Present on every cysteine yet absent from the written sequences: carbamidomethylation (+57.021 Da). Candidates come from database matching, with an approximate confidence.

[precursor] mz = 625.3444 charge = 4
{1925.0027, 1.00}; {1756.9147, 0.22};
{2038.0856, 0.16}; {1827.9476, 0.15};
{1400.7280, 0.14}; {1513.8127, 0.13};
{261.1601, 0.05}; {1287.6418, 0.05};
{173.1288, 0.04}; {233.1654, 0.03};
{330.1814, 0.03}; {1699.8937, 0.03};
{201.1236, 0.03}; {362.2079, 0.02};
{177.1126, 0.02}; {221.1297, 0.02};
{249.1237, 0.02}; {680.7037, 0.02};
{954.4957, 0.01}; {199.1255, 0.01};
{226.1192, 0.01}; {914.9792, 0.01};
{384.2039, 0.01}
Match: VTFLLPAGWILSHLETYRRPE
Match probability: 0.90
Chemical formula: C118H180N30O30; Theoretical neutral mass: 2497.3482 Da; Mass error: +0.1 ppm; Bond coverage: 9 of 20; Protein's organism: Homo sapiens; Order not shown by the fragments: V1-T2, F3-L4, S12-E21
Ions assigned: y16 (1925.0027), y14 (1756.9147), y17 (2038.0856), y15 (1827.9476), y11 (1400.7280), y12 (1513.8127), int FL (261.1601), y10 (1287.6418), a2 (173.1288), int FL-CO (233.1654), b3-H2O (330.1814), y13 (1699.8937), b2 (201.1236), int TFL (362.2079), int TF-CO (221.1297), int TF (249.1237), y16-NH3^2+ (954.4957), int PAG (226.1192)

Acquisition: The analysed material came from Homo sapiens. Sample details: strain: Fibro-iPSC; material: cells; treatment: untreated; extract: MHC class I immunoprecipitation (W6/32). A protease was not used on the sample before the peptides were measured. Mass spectrometer: Q Exactive HF.